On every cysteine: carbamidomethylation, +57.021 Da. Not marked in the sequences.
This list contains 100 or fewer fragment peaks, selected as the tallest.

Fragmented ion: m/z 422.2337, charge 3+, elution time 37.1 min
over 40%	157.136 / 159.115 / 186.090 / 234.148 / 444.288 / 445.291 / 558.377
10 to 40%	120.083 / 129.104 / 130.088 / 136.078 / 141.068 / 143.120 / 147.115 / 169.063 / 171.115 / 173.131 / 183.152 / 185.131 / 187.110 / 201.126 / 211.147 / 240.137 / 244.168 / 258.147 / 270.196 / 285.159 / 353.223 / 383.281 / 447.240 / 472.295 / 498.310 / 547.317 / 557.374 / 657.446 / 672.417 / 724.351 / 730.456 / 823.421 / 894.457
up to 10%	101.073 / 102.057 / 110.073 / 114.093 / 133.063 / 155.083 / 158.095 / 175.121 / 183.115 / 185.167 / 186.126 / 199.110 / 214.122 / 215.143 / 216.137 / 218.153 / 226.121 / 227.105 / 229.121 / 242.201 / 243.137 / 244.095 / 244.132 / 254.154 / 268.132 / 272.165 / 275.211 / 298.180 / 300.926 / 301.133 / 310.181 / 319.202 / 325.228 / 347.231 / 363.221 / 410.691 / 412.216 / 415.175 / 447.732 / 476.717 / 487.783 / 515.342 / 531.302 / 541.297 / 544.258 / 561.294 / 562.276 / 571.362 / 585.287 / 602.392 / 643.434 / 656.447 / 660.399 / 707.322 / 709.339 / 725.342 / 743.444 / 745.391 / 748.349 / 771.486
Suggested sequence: ALSVAVYNHYK
How sure: high
Modifications: none
Formula: C59H89N15O16
Share of listed intensity explained: 27%
Bonds covered: 8 of 10
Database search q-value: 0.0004
Interpreted peaks:
mz,ion
110.073,H immonium
129.104,y1-H2O
130.088,y1-NH3
136.078,Y immonium
147.115,y1
157.136,a2
185.131,b2
240.137,internal SVA-H2O
244.168,a3
254.154,b3-H2O
258.147,internal SVA
272.165,b3
310.181,y2
353.223,b4-H2O
412.216,y6++
415.175,internal YNH
447.240,y3
447.732,y7++
544.258,y4-NH3
707.322,y5-NH3
724.351,y5
823.421,y6
894.457,y7

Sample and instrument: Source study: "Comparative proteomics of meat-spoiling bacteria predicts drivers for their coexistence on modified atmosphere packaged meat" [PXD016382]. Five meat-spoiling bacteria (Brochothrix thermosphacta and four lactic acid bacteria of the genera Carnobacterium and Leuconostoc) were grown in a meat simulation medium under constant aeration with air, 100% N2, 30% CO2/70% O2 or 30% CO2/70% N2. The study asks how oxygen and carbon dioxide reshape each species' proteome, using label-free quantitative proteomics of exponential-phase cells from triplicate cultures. Sample details: material: bacterial cells; medium: meat simulation medium; time: exponential growth phase. Protease: trypsin. Setup: Q Exactive HF-X, HCD.